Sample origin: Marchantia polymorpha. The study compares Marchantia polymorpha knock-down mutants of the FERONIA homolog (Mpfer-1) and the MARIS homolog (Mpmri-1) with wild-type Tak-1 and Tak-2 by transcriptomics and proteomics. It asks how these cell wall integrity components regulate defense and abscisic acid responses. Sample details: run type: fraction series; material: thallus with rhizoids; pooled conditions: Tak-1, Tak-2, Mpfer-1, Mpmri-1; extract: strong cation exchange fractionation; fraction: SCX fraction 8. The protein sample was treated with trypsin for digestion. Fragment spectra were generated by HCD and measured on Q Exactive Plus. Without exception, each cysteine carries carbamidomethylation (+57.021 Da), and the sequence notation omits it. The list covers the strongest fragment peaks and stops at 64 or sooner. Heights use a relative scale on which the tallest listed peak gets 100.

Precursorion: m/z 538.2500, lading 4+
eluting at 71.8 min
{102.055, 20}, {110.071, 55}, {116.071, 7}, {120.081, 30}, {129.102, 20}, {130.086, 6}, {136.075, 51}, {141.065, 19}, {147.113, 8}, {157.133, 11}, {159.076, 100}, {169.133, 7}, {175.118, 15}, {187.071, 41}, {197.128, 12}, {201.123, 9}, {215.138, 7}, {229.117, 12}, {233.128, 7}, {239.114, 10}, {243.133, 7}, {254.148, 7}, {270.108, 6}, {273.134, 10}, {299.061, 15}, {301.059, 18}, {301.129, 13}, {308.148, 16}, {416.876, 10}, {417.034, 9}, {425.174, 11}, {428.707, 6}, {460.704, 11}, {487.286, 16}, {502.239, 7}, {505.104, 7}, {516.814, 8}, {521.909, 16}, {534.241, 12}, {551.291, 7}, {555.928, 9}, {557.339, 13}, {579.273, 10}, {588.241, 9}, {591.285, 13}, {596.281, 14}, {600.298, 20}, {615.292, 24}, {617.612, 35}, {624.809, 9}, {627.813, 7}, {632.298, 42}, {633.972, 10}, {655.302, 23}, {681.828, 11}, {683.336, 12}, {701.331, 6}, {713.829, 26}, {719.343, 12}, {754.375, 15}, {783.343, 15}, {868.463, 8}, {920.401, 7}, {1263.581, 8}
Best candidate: DAIDATHYPVFHQM[Oxidation]EGFR (99%)
Modified residues: oxidation on M14
Calculated mass: 2148.9687 Da
Mass error: +1.0 ppm
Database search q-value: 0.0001
Residues whose order the peaks leave open: D1-A2, A5-T6, P9-V10, Q13-F17
Interpreted peaks:
175.118 y1
783.343 y6
920.401 y7
460.704 y7^2
534.241 y8^2
1263.581 y10
632.298 y10^2
713.829 y11^2
521.909 y12^3
579.273 y14^3
617.612 y15^3
655.302 y16^3
187.071 b2
591.285 y5-CH4SO
719.343 y6-CH4SO
428.707 y7-CH4SO^2
502.239 y8-CH4SO^2
600.298 y10-CH4SO^2
681.828 y11-CH4SO^2
159.076 a2
169.133 int PV-CO
197.128 int PV
201.123 int ID-CO
229.117 int ID
239.114 int TH
273.134 int HY-CO
301.129 int HY
425.174 int DATH
102.055 Imm-E
110.071 Imm-H
120.081 Imm-F
136.075 Imm-Y